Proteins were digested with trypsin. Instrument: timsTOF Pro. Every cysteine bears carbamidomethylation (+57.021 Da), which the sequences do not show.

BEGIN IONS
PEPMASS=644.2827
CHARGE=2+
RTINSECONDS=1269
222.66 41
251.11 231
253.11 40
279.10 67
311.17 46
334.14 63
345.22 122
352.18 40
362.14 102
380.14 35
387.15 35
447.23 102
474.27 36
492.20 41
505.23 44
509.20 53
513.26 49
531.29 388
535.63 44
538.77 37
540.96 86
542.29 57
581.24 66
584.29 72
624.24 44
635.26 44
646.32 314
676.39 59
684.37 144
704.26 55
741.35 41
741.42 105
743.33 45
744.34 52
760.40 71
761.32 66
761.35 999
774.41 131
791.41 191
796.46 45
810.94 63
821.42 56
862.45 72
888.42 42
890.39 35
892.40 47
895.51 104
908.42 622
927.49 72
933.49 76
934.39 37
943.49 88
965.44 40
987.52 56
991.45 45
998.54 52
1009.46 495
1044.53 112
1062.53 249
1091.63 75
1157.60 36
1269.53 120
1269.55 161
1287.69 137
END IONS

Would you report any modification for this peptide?
No reportable modification.

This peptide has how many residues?
The peptide is 11 residues long.

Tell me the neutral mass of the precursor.
1286.551 Da. Working: subtract the proton mass 1.00728 from the m/z, then multiply by 2.

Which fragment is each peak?
345.22: y(3) +GLR, 474.27: y(4) +E, 531.29: y(5) +G, 646.32: y(6) +D, 761.35: y(7) +D, 908.42: y(8) +F, 1009.46: y(9) +T, 505.23: y(9)^2, 279.10: b(2) +DY, 743.33: y(7)-H2O, 991.45: y(9)-H2O, 362.14: b(3)-H2O, 509.20: b(4)-H2O, 624.24: b(5)-H2O, 251.11: a(2)

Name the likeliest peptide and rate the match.
* DYTFDDGEGLR, probability 99%

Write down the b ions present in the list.
b2.